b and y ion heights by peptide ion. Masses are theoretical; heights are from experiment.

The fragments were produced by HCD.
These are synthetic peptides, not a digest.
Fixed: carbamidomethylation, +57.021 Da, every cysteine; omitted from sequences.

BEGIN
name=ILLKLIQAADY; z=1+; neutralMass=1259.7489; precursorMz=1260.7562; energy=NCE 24
       MZ    I(rel)     label
-----------------------------
  227.175        50        b2
  340.259        84        b3
  468.354       193        b4
  567.241        34        y5
  581.438       547        b5
  680.325        24        y6
  694.523       934        b6
  793.409        75        y7
  822.581       630        b7
  893.618       946        b8
  921.504       131        y8
  964.655       998        b9
 1034.588       115        y9
 1079.682       999       b10
END

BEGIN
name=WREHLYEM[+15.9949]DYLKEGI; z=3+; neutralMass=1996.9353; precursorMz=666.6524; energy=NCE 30
       MZ    I(rel)     label
-----------------------------
  132.102       287        y1
  189.123       387        y2
  305.148       262      b4++
  361.690       520      b5++
  443.222       628      b6++
  446.261       605        y4
  492.739       578      y8++
  507.743       945      b7++
  559.345       320        y5
  581.261       358      b8++
  609.289       999        b4
  638.774       784      b9++
  720.306       319     b10++
  722.373       918        b5
  776.848       372     b11++
  837.435       290        y7
  885.437       370        b6
  984.471       459        y8
 1113.513       231        y9
END

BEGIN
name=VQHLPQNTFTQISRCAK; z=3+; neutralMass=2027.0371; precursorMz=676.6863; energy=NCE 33
       MZ    I(rel)     label
-----------------------------
  147.113        80        y1
  228.134        89        b2
  365.193       449        b3
  378.181        11        y3
  431.732        15      y7++
  459.743        11      b8++
  478.277       133        b4
  482.256        41      y8++
  534.282        48        y4
  555.790        12      y9++
  606.314        28     y10++
  621.314       149        y5
  663.335        46     y11++
  727.364        48     y12++
  734.398       131        y6
  775.891       999     y13++
  832.433       215     y14++
  862.456       121        y7
  900.962       141     y15++
  918.479        12        b8
  963.504       228        y8
 1110.572       107        y9
 1211.620        48       y10
 1325.663        66       y11
 1550.774        74       y13
END

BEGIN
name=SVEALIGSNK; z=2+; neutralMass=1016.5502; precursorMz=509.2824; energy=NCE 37
       MZ    I(rel)     label
-----------------------------
  147.113       321        y1
  187.108       803        b2
  261.156       298        y2
  316.150       267        b3
  348.188       225        y3
  387.187       270        b4
  405.209       999        y4
  500.271        81        b5
  518.293       588        y5
  631.377       305        y6
  702.414       377        y7
  831.457       618        y8
END

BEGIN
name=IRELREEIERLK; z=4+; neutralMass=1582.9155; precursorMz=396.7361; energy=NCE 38
       MZ    I(rel)     label
-----------------------------
  147.113       341        y1
  260.197       118        y2
  270.192       298        b2
  329.716        64      y5++
  334.714       333      b5++
  399.235       699        b3
  416.298       190        y3
  442.249       290    b10+++
  463.756       999      b7++
  512.319       189        b4
  520.298       163      b8++
  545.341       445        y4
  584.820       249      b9++
  658.425        93        y5
  916.510        63        y7
END

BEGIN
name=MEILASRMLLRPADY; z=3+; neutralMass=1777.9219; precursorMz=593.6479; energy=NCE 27
       MZ    I(rel)     label
-----------------------------
  182.081       158        y1
  261.090       399        b2
  297.108        12        y2
  374.174        90        b3
  401.218         9      b7++
  465.198        19        y4
  487.258        11        b4
  567.808         9      y9++
  611.324        79     y10++
  646.843       298     y11++
  657.873        20     b11++
  703.385       544     y12++
  734.383        33        y6
  741.918        69     b13++
  759.927       999     y13++
  799.431        68     b14++
  824.448       468     y14++
  847.467        14        y7
END